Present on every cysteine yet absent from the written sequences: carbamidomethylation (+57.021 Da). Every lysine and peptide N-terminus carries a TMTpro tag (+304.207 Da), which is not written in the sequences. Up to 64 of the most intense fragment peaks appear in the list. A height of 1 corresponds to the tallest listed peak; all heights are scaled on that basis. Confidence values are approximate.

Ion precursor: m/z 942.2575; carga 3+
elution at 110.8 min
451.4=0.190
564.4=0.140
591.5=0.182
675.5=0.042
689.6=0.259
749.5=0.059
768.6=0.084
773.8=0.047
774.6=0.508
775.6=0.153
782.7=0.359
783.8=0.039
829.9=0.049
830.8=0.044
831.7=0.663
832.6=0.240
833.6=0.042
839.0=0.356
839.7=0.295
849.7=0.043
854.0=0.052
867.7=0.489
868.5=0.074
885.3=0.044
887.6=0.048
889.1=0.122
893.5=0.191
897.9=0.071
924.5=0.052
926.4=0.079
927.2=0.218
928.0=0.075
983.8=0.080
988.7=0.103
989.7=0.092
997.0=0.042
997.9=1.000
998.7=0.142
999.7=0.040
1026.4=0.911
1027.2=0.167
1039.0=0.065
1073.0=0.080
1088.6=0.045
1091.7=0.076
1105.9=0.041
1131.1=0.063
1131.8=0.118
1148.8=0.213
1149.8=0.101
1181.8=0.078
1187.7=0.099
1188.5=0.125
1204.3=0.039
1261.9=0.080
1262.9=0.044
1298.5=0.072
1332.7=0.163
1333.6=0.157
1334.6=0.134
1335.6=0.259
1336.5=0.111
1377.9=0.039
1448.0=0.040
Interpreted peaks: 451.4 (y1+) | 564.4 (y2+) | 591.5 (b5++) | 689.6 (b7++) | 749.5 (b4+) | 774.6 (y4+) | 775.6 (y4+ isotope) | 782.7 (b8++) | 831.7 (y5+) | 832.6 (y5+ isotope) | 839.0 (b9++) | 867.7 (b10++) | 988.7 (b12-H2O++) | 997.9 (b12++) | 1026.4 (b13++) | 1039.0 (y13++) | 1091.7 (y7+) | 1148.8 (y8+) | 1149.8 (y8+ isotope) | 1181.8 (b5+) | 1187.7 (b16++) | 1261.9 (y9+) | 1262.9 (y9+ isotope) | 1377.9 (b7+) | 1448.0 (y10+)
Proposed peptide: TTIEKPVWLGFLGPIIK
Match probability: 99%
Formula: C118[13C]21H225N23[15N]6O31 | Calculated mass: 2823.7448 Da | Precursor error: +2.1 ppm | Matched intensity: 64% | Cleavages seen: 10 of 16 | Protein: Ceruloplasmin (CP, P00450) | Protein's organism: Homo sapiens | Measured neutral mass: 2823.751 Da | Residues whose order the peaks leave open: T1-E4, P6-V7, F11-L12, P14-I15

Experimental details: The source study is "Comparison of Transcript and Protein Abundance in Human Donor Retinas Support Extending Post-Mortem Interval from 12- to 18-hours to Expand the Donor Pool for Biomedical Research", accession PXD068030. Taxon: Homo sapiens. Experimental condition: material: retina (macular punch inferior to fovea); mixed in multiplex: post-mortem interval 12 h and 18 h, 7 donors; fraction: high pH fraction 50% acetonitrile. The protease here was trypsin. The instrument was Orbitrap Eclipse, and the fragmentation method was CID. Expect fragment mass errors of up to 0.5 m/z.